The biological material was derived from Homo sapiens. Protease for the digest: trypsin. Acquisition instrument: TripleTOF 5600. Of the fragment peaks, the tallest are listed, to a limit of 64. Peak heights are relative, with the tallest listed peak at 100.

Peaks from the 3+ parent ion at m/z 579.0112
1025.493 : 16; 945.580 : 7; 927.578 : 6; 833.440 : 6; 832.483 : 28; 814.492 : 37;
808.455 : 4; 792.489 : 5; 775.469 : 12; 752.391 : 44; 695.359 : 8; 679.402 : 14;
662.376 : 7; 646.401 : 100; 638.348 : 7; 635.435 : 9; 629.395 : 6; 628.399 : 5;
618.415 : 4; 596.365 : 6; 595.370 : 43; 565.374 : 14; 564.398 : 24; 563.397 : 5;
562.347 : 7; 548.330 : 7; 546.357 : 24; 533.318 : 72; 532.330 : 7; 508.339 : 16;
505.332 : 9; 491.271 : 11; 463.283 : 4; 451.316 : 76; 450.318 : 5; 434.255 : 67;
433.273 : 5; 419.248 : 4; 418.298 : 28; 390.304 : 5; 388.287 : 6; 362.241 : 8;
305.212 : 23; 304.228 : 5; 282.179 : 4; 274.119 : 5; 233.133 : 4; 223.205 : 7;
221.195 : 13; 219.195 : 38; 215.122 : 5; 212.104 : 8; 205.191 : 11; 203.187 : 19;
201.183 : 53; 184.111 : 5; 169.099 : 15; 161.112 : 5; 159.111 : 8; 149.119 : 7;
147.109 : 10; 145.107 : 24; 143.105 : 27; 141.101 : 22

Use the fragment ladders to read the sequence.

With a charge of 3+, the precursor at m/z 579.0112 amounts to 1734.012 Da as a neutral molecule.

Beginning at water plus a proton (19.018), read the y ions from the C-terminus:
y1 451.316: +432.298 = K(+304.21)
y3 679.402: +228.086 = a gap that may be M + P, or N + N (this step gives no order)
y4 808.455: +129.053 = E
Step from the final y ion to the whole peptide (MH+): 926.56 = a gap of unknown composition

b ladder (N-terminus first), start = proton (1.007):
b1 434.255: +433.248 = E with the terminal +304.21
b2 533.318: +99.063 = V
b3 646.401: +113.083 = L/I
b5 814.492: +168.091 = a gap that may be A + P (this step gives no order)
b6 927.578: +113.086 = L/I

Reading, N- to C-terminus: [iTRAQ8plex]-EVL(168.091 Da)LE(228.086 Da)K[iTRAQ8plex] (unresolved stretches are given as masses). L = Leu or Ile.

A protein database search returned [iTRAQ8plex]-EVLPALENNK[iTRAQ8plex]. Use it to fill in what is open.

Gap 168.091 -> PA (168.090)
Gap 228.086 -> NN (228.086)
Its calculated mass is 1734.014 Da, and the precursor gives 1734.012.

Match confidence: 99%
Ions assigned:
- 646.401: b3
- 451.316: y1
- 533.318: b2
- 434.255: b1
- 814.492: b5
- 305.212: cleaved tag
- 679.402: y3
- 505.332: a2
- 548.330: y2-NH3
- 662.376: y3-NH3
- 927.578: b6
- 628.399: b3-H2O
- 808.455: y4
- 618.415: a3
- 282.179: int LPA